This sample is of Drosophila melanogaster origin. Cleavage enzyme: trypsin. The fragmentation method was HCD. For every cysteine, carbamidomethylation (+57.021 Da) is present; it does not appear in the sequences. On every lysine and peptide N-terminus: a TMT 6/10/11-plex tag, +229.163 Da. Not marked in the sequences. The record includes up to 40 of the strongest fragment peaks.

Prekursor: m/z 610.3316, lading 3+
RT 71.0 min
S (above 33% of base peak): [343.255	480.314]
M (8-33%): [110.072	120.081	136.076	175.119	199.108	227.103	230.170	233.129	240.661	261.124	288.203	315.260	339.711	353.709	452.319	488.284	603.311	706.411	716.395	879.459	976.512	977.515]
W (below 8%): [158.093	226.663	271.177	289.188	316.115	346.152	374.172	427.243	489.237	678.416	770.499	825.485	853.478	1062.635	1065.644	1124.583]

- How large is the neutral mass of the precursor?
  Taking the proton mass 1.00728 off the m/z and then multiplying by 3 gives 1827.973 Da.

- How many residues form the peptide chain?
  It has 13 residues.

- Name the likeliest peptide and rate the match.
  IHPEFPYIDAEIR
Chance of being right: 99%

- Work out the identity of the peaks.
  175.119 is y1 | 288.203 is y2 | 488.284 is y4 | 603.311 is y5 | 716.395 is y6 | 879.459 is y7 | 976.512 is y8 | 343.255 is b1 | 480.314 is b2 | 240.661 is b2^2 | 289.188 is b3^2 | 706.411 is b4 | 353.709 is b4^2 | 853.478 is b5 | 427.243 is b5^2 | 158.093 is y1-NH3 | 271.177 is y2-NH3 | 315.260 is a1 | 452.319 is a2 | 678.416 is a4 | 825.485 is a5 | 199.108 is internal PE-CO | 227.103 is internal PE | 233.129 is internal PY-CO | 261.124 is internal PY | 316.115 is internal DAE | 374.172 is internal PEF | 489.237 is internal PYID | 110.072 is Imm-H | 120.081 is Imm-F | 136.076 is Imm-Y | 230.170 is tag ion | 977.515 is y8 iso1

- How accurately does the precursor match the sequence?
  The error is +0.4 ppm relative to the theoretical m/z of 610.3314.

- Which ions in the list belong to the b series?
  b1, b2, b3, b4 and b5.

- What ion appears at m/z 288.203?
  The m/z 288.203 peak is y2, meaning the last 2 residues (IR), charge 1+.

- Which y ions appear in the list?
  y1, y2, y4, y5, y6, y7 and y8.